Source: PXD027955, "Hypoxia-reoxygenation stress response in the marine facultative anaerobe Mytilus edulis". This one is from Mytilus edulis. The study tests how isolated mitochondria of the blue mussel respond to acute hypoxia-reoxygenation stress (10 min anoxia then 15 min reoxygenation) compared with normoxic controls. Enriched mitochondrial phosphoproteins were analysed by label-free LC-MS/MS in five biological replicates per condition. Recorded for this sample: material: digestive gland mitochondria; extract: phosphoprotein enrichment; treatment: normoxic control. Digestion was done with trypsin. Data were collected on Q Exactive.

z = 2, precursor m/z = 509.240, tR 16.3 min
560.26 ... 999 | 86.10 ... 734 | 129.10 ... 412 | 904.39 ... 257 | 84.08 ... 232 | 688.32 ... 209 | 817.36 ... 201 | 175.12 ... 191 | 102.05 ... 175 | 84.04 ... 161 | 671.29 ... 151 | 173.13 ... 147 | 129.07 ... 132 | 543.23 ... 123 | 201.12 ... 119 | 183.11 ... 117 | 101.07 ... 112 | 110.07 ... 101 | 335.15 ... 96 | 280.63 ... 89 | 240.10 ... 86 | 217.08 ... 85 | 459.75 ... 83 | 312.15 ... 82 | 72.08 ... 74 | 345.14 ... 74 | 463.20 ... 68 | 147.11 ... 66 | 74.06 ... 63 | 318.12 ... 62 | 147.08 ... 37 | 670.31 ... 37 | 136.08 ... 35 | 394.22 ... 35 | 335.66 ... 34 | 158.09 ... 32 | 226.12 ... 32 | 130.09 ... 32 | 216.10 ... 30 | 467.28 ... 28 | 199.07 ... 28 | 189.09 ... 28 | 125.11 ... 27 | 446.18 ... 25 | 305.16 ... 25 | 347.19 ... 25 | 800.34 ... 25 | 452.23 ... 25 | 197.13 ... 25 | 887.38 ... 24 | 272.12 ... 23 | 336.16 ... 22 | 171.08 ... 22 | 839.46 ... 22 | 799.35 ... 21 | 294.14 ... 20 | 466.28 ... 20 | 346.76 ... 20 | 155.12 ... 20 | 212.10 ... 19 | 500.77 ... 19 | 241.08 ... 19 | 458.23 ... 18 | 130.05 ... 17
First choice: LSEQPQC[Carbamidomethyl]R
Certainty: 0.99
Mods: carbamidomethylation on C7; Calculated monoisotopic mass: 1016.4709 Da; Intensity explained: 70%; Backbone bonds with an ion: 7 of 7; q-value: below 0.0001; Source protein: GLG1 (MEDL_68491, A0A8S3VGQ8); Species: Mytilus edulis; Precursor neutral mass: 1016.465 Da
Peak identities: {"y_1": 175.12, "y_2": 335.15, "y_3": 463.20, "y_4": 560.26, "y_4++": 280.63, "y_5": 688.32, "y_6": 817.36, "y_7": 904.39, "b_2": 201.12, "b_4": 458.23, "y_1-NH3": 158.09, "y_2-NH3": 318.12, "y_3-NH3": 446.18, "y_4-NH3": 543.23, "y_4-NH3++": 272.12, "y_5-NH3": 671.29, "y_6-H2O": 799.35, "y_6-NH3": 800.34, "b_2-H2O": 183.11, "b_3-H2O": 312.15, "a_2": 173.13, "SE-CO internal": 189.09, "SE-H2O internal": 199.07, "SE internal": 217.08, "QP internal": 226.12, "SEQ internal": 345.14, "imm(E-H2O)": 84.04, "imm(L/I)": 86.10, "imm(Q)": 101.07, "imm(E)": 102.05}